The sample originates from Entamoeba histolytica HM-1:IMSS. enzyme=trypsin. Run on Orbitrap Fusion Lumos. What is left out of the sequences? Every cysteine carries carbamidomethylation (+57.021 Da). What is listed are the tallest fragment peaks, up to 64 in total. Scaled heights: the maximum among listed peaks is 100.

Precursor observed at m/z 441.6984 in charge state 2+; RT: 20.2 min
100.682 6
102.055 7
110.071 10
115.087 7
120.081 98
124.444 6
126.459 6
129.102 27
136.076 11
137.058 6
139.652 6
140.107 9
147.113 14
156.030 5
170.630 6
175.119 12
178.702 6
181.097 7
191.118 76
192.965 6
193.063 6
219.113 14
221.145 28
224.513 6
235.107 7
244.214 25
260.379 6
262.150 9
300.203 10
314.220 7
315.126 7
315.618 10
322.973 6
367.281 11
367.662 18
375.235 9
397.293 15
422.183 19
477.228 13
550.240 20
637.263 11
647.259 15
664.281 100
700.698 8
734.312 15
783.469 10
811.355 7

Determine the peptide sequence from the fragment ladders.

The precursor has m/z 441.6984 and charge 2+, which gives a neutral mass of 881.382 Da.

y ions: C-terminus first, starting mass water plus a proton (19.018):
y1 175.119: +156.101 = R
y2 262.150: +87.031 = S
y3 422.183: +160.033 = C(+57.02)
y4 550.240: +128.057 = Q
y5 664.281: +114.041 = N
y6 811.355: +147.074 = F
From the final y ion to the full peptide (MH+): 71.03 = A

So the match is AFNQCSR, and its mass works out to 881.381 Da.

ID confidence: firm, 99%
Annotation: y_1 (175.119); y_2 (262.150); y_3 (422.183); y_4 (550.240); y_5 (664.281); y_6 (811.355); b_2 (219.113); y_5-NH3 (647.259); a_2 (191.118); imm(F) (120.081)